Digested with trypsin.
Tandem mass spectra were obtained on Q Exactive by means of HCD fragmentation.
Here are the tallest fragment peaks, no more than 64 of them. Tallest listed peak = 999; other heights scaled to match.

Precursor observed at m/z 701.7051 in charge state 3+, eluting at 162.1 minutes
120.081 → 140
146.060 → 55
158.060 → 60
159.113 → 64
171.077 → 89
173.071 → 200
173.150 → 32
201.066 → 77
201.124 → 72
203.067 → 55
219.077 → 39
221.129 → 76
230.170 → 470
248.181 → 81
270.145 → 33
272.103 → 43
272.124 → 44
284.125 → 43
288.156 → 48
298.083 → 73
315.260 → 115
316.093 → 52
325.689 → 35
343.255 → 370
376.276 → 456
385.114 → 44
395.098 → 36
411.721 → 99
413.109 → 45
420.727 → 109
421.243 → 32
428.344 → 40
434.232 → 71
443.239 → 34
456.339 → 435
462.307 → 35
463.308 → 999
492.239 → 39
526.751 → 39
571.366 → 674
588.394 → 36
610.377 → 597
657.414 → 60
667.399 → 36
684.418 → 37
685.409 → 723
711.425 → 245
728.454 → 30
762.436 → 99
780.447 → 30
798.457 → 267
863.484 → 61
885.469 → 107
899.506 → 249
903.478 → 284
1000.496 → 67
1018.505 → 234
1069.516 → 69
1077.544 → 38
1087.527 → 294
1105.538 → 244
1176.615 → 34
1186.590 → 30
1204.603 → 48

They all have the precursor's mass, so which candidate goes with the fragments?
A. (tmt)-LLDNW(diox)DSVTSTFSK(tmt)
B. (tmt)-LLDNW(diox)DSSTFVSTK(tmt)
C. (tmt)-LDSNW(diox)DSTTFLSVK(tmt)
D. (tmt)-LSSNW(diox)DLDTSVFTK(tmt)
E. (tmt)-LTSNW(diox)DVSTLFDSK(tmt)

Candidate A: (tmt)-LLDNW(diox)DSVTSTFSK(tmt). Totals of matched b and y ions: 14 for A, 8 for B, 2 for C, 3 for D and 4 for E.

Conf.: 0.90
Matched peaks: 120.081 is immonium F, 201.124 is internal VT, 203.067 is internal DS, 230.170 is intact tag, 270.145 is internal SVT-18, 288.156 is internal SVT, 315.260 is a1, 343.255 is b1, 376.276 is y1, 428.344 is a2, 456.339 is b2, 463.308 is y2, 571.366 is b3, 610.377 is y3, 657.414 is a4, 667.399 is b4-18, 685.409 is b4, 711.425 is y4, 780.447 is y5-18, 798.457 is y5, 885.469 is b5-18, 899.506 is y6, 903.478 is b5, 1000.496 is b6-18, 1018.505 is b6, 1077.544 is a7, 1087.527 is b7-18, 1105.538 is b7, 1176.615 is a8, 1186.590 is b8-18, 1204.603 is b8